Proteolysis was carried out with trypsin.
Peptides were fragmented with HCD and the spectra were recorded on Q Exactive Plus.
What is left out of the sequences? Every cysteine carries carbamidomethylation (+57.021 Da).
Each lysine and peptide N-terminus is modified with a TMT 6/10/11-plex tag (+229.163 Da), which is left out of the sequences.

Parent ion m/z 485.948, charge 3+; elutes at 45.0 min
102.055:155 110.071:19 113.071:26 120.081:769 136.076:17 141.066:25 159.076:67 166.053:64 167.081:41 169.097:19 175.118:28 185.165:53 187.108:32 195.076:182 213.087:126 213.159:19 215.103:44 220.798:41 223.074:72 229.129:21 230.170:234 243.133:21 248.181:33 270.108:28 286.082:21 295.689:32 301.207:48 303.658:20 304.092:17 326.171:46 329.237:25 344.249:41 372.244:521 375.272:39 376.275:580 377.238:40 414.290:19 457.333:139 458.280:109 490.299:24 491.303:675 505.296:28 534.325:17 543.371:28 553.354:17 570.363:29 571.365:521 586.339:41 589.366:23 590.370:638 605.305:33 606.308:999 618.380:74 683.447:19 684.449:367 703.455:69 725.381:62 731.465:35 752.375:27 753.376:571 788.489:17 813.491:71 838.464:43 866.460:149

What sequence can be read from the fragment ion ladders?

For precursor m/z 485.948 and charge 3+: neutral mass 1454.822 Da.

y series, read from the C-terminus, starting from water plus a proton (19.018):
y1 376.275: +357.257 = K(+229.16)
y2 491.303: +115.028 = D
y3 590.370: +99.067 = V
y4 703.455: +113.085 = L/I
From: last y ion; to: whole peptide (MH+); difference: 752.37 = residues left unassigned

Beginning at a proton (1.007), read the b ions from the N-terminus:
b1 377.238: +376.231 = F with the terminal +229.16
b3 606.308: +229.070 = a gap that could be D + N
b4 753.376: +147.068 = F
b5 866.460: +113.084 = L/I
End of the b ladder to MH+ - H2O: 571.36 = residues left unassigned

Partial sequence: F[229.070 Da]FLVDK. L is written for L/I.

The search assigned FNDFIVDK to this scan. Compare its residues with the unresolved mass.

- ND: calculated 229.070, observed 229.070
Calculated mass 1454.818 Da; observed 1454.822 Da.

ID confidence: near certain, 99%
Assignments: 120.08: imm. F, 185.17: int IV-28, 187.11: int VD-28, 213.16: int IV, 215.10: int VD, 230.17: whole tag, 295.69: y_3^2, 376.28: y_1, 377.24: b_1, 491.30: y_2, 590.37: y_3, 606.31: b_3, 703.46: y_4, 725.38: a_4, 753.38: b_4, 838.46: a_5, 866.46: b_5